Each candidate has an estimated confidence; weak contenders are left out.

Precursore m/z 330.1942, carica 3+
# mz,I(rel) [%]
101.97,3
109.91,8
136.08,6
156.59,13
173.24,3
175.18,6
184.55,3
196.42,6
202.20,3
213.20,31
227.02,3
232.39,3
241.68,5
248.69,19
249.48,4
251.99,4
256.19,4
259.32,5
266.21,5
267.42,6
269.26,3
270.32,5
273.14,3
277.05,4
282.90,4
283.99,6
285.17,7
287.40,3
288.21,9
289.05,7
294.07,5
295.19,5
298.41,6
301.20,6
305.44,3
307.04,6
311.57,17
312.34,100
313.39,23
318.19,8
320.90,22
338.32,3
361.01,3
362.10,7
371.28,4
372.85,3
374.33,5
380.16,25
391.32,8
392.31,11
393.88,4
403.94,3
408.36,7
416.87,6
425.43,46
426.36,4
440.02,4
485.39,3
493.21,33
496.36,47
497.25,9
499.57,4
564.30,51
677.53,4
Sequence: HELIALHR (near certain, 99%)
PTMs: none
Backbone bonds with an ion: 5 of 7
Precursor neutral mass: 987.561 Da
Residues whose order the peaks leave open: H1-L3
Peak annotations: 156.59 y2^2, 175.18 y1, 213.20 y3^2, 248.69 y4^2, 312.34 y2, 380.16 b3, 425.43 y3, 493.21 b4, 496.36 y4, 497.25 y4 isotope, 564.30 b5, 677.53 b6

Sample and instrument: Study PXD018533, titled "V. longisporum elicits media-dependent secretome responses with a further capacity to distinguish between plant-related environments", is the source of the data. The specimen is from Verticillium longisporum. Conditions of this sample: strain: Vl43; material: culture supernatant (exoproteome); medium: simulated xylem medium; time: 4 days in test medium after 4 days pre-culture. Digestion was done with trypsin. Instrument and fragmentation method: LTQ Orbitrap Velos, CID. Fragment masses are of low resolution, good to about 0.5 m/z.